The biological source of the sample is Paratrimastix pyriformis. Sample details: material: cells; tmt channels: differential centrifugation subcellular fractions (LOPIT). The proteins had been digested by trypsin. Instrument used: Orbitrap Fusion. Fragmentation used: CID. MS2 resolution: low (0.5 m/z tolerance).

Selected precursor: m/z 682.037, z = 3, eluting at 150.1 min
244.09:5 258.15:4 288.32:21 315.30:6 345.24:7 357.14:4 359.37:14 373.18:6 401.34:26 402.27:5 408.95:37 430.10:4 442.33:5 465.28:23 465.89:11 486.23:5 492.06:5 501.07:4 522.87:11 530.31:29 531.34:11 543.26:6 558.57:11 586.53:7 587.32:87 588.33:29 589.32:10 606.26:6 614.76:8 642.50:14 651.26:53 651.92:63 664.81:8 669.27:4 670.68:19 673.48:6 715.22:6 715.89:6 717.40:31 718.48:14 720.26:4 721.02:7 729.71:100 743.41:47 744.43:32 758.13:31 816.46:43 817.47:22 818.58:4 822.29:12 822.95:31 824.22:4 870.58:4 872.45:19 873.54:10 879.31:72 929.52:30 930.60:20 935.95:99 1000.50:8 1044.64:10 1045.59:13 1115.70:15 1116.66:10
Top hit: [TMT6plex]-DPFQVLDQEGVGQ[Deamidated]LIR
Assignment confidence: very strong
PTMs: a TMT 6/10/11-plex tag on the N-terminus and deamidation on Q13 | Bonds covered: 13 of 15 | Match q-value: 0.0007 | Taxon: Paratrimastix pyriformis | Measured neutral mass: 2043.089 Da
Annotation:
* 288.32 = y2
* 345.24 = b1
* 359.37 = b4 2+
* 401.34 = y3
* 402.27 = y3 13C
* 442.33 = b2
* 465.28 = b6 2+
* 501.07 = y9 2+
* 522.87 = b7 2+
* 530.31 = y4
* 531.34 = y4 13C
* 558.57 = y10 2+
* 587.32 = y5
* 588.33 = y5 13C
* 614.76 = y11 2+
* 642.50 = b9-H2O 2+
* 651.26 = b9 2+
* 664.81 = y12 2+
* 717.40 = b4
* 718.48 = b4 13C
* 729.71 = b11 2+
* 743.41 = y7
* 758.13 = b12 2+
* 816.46 = b5
* 817.47 = b5 13C
* 822.29 = b13 2+
* 872.45 = y8
* 873.54 = y8 13C
* 879.31 = b14 2+
* 929.52 = b6
* 930.60 = b6 13C
* 935.95 = b15 2+
* 1000.50 = y9
* 1044.64 = b7
* 1115.70 = y10
* 1116.66 = y10 13C